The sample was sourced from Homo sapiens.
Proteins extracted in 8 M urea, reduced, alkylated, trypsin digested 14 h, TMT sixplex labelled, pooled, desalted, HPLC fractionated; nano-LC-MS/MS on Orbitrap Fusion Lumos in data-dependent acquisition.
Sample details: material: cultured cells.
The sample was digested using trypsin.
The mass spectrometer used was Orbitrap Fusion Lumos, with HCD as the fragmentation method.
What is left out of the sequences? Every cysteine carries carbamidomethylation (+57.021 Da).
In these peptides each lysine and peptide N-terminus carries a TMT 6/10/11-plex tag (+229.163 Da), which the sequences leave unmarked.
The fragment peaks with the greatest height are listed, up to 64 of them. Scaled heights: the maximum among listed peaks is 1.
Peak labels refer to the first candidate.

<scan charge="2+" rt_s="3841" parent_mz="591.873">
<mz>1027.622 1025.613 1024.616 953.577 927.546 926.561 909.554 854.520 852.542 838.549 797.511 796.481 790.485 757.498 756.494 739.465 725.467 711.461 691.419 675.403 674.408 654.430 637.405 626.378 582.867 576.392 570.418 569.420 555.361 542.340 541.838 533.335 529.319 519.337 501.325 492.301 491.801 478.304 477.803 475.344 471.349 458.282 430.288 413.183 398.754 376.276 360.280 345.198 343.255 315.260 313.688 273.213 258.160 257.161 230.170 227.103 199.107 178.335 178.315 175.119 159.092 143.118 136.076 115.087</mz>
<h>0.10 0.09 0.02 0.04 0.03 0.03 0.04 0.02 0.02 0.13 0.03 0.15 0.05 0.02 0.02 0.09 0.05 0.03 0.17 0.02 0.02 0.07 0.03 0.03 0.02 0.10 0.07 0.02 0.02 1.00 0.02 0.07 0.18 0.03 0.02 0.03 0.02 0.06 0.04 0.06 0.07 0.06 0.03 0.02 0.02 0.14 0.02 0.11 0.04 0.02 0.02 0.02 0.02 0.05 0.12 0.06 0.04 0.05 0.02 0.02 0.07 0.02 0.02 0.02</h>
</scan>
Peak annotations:
654.430	y6
725.467	y7
838.549	y8
345.198	b1
458.282	b2
529.319	b3
796.481	b6
909.554	b7
533.335	b8++
257.161	y2-NH3
637.405	y6-NH3
430.288	a2
501.325	a3
582.867	precursor-H2O++
230.170	cleaved tag
Suggested sequence: DLAPIGIRV (confidence 0.99)
Mods: only the fixed ones; Share of listed intensity explained: 27%; Bonds covered: 6 of 8; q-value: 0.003; From protein: 3-hydroxyacyl-CoA dehydrogenase type-2 (HSD17B10, Q99714); Position in protein: 185-193; Order not shown by the fragments: P4-G6